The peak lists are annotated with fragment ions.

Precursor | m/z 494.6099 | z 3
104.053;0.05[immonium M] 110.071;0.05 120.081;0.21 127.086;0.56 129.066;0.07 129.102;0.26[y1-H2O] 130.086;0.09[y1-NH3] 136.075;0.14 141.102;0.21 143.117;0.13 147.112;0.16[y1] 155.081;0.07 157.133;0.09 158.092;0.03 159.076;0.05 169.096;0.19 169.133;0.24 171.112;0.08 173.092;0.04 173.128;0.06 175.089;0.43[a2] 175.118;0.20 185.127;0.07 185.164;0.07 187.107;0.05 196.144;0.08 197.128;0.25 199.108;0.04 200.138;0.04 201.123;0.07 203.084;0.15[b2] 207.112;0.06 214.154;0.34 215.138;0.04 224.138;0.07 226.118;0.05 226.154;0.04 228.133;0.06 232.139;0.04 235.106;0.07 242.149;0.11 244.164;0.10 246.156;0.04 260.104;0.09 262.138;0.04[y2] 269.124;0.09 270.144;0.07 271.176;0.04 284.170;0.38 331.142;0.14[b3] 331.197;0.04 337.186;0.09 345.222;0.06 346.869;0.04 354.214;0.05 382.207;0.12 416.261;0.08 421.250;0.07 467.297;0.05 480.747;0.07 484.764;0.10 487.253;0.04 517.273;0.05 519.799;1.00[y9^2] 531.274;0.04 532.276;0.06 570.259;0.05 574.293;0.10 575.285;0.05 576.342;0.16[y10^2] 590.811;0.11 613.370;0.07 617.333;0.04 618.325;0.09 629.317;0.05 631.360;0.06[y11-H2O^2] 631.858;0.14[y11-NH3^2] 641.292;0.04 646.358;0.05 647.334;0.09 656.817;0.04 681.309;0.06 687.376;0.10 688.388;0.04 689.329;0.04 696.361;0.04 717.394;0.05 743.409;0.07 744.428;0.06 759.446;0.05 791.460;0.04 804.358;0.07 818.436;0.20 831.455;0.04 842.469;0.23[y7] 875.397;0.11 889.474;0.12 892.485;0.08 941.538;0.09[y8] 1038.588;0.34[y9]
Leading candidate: AMQIPVVERPVDK [confident]
Modified residues: none
Elemental formula: C65H112N18O19S
Calculated monoisotopic mass: 1480.8072 Da
Cleavages seen: 7 of 12
Observed mass: 1480.808 Da
Order taken from the database: A1-M2, V7-V11

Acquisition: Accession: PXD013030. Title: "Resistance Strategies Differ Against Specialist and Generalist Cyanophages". The proteins were cleaved with trypsin. Peptides were fragmented with HCD and the spectra were recorded on Q Exactive.